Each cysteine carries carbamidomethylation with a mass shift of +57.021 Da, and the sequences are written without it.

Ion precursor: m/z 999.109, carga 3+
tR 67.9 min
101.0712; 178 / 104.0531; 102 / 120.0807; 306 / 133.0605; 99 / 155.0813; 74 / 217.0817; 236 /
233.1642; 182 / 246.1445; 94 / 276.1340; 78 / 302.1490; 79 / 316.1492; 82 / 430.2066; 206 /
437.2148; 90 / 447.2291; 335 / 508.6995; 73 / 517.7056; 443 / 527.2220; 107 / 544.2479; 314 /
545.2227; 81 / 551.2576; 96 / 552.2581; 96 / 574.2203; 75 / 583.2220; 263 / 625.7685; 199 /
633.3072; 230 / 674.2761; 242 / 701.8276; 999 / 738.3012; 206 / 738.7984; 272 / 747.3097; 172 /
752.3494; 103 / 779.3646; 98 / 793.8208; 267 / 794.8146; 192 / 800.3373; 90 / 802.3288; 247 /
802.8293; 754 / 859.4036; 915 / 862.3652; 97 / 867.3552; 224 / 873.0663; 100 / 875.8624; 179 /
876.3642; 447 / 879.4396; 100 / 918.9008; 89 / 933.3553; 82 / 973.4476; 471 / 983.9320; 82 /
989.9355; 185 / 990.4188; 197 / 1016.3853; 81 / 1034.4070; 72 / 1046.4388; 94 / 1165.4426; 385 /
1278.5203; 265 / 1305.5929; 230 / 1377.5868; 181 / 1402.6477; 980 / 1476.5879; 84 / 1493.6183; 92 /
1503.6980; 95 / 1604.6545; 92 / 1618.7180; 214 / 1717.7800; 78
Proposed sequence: SSQHSLCSM[Oxidation]MIVDTPGFQNPEWGGSAR
Est. probability: 0.98
Monoisotopic mass: 2994.3059 Da; Share of listed intensity explained: 64%; Bond coverage: 14 of 26; Observed mass: 2994.305 Da; Stretches of unproven order: S1-S5, L6-C7, S8-M9, G16-F17, P20-E21, G23-R27
Annotation: 101.0712 imm(Q) | 104.0531 imm(M) | 120.0807 imm(F) | 155.0813 int(PG) | 217.0817 int(DT) | 276.1340 int(FQ) | 302.1490 int(PGF) | 316.1492 int(VDT) | 430.2066 y8^2 | 447.2291 y5 | 508.6995 b9-H2O^2 | 517.7056 b9^2 | 527.2220 b5 | 544.2479 int(PGFQN) | 551.2576 y10^2 | 574.2203 b10-H2O^2 | 583.2220 b10^2 | 633.3072 y6 | 701.8276 y13^2 | 738.3012 b13-NH3^2 | 738.7984 b13-NH3^2+i | 752.3494 y14^2 | 800.3373 b7 | 859.4036 y8 | 973.4476 y9 | 1016.3853 b9-H2O | 1034.4070 b9 | 1165.4426 b10 | 1278.5203 b11 | 1305.5929 y12 | 1377.5868 b12 | 1402.6477 y13 | 1503.6980 y14 | 1618.7180 y15 | 1717.7800 y16

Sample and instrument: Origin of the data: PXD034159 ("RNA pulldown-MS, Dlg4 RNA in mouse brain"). The sample under study is from Mus musculus. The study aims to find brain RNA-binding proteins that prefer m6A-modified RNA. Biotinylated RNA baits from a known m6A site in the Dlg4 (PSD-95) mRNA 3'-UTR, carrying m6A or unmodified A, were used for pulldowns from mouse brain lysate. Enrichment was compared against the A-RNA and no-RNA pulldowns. Sample details: material: brain lysate; extract: RNA pulldown eluate (biotin elution). Proteins were cut into peptides with trypsin. Instrument of acquisition: Q Exactive HF.